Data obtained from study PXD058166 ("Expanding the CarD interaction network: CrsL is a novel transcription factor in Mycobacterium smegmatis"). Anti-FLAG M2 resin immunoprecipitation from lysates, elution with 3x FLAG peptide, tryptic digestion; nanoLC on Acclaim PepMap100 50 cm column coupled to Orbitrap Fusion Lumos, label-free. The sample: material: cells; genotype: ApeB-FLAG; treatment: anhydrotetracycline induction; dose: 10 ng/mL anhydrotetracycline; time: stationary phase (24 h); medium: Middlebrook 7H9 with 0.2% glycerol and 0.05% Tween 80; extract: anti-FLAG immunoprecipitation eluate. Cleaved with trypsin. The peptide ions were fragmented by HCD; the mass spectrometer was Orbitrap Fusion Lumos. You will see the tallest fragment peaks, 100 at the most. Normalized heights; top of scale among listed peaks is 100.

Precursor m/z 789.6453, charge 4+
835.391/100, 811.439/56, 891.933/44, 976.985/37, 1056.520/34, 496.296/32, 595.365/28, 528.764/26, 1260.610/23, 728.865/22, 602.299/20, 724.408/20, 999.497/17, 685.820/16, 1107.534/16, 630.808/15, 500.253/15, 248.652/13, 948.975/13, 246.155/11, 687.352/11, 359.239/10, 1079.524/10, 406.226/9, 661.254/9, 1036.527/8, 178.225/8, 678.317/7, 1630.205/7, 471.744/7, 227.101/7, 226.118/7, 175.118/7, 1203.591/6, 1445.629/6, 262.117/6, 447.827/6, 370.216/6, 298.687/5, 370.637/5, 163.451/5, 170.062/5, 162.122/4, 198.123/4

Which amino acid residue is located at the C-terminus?
R = arginine.

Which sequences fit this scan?
(+42.01)-TTPQHLSDRYELGEILGFGGMSEVHLAR
How sure: 99%
Alternative assignments: none

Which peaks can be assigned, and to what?
175.118 [y1+], 198.123 [internal PQ-CO], 226.118 [internal PQ], 227.101 [b2-H2O+], 246.155 [y2+], 248.652 [y4++], 262.117 [internal GFG], 359.239 [y3+], 406.226 [y7++], 471.744 [y8++], 496.296 [y4+], 500.253 [y9++], 528.764 [y10++], 595.365 [y5+], 602.299 [y11++], 630.808 [y12++], 678.317 [internal PQHLSD], 685.820 [b11++], 687.352 [y13++], 724.408 [y6+], 811.439 [y7+], 835.391 [b14++], 891.933 [b15++], 948.975 [y18-H2O++], 976.985 [b17++], 999.497 [y9+], 1056.520 [y10+], 1107.534 [b20++], 1203.591 [y11+], 1260.610 [y12+]

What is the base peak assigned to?
The peak at m/z 835.391 is b14++: the first 14 residues (TTPQHLSDRYELGE), charge 2+.

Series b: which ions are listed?
b11, b14, b15, b17 and b20.

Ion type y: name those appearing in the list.
y1, y2, y3, y4, y5, y6, y7, y8, y9, y10, y11, y12 and y13.